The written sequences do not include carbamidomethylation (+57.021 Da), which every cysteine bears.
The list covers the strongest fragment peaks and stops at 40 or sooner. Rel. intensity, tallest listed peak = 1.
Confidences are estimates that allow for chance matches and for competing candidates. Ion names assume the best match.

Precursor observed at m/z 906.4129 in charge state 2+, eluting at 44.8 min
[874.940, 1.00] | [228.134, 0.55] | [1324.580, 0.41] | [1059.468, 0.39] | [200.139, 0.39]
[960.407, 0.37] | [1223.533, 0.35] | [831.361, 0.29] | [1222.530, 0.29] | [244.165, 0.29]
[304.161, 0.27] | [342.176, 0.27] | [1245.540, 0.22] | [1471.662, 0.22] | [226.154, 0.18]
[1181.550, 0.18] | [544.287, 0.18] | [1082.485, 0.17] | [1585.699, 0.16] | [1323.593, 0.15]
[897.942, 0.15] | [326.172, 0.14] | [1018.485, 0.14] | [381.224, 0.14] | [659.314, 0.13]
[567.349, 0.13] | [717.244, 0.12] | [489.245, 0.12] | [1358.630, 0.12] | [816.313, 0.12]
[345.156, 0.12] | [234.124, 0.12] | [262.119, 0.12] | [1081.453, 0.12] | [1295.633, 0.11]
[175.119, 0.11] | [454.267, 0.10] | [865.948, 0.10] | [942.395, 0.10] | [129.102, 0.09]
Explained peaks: [(244.165, "y2"), (381.224, "y3"), (544.287, "y4"), (659.314, "y5"), (831.361, "y7"), (960.407, "y8"), (1059.468, "y9"), (1222.530, "y10"), (1323.593, "y11"), (228.134, "b2"), (342.176, "b3"), (489.245, "b4"), (129.102, "y1-H2O"), (226.154, "y2-H2O"), (942.395, "y8-H2O"), (200.139, "a2"), (234.124, "int NF-CO"), (262.119, "int NF"), (1223.533, "y10 iso1")]
Top candidate: NLNFTYVEGDDYHPK (0.99)
PTMs: none | Formula: C82H114N20O27 | Calculated mass: 1810.8162 Da | Matched intensity: 52% | Bond coverage: 11 of 14 | Source protein: Gluconokinase (SMACR_07320, A0A8S8ZIW1) | Organism: Sordaria macrospora | Order taken from the database: N1-L2, G9-D10, P14-K15

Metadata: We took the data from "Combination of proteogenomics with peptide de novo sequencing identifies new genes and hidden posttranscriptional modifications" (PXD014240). Organism: Sordaria macrospora. Sample conditions: strain: R19027 (wild type); genotype: wild type; genome: PRJNA391581; material: mycelium; time: 7 days; medium: BMM liquid medium; method: trypsin digestion, pH 8. Proteolytic enzyme: trypsin.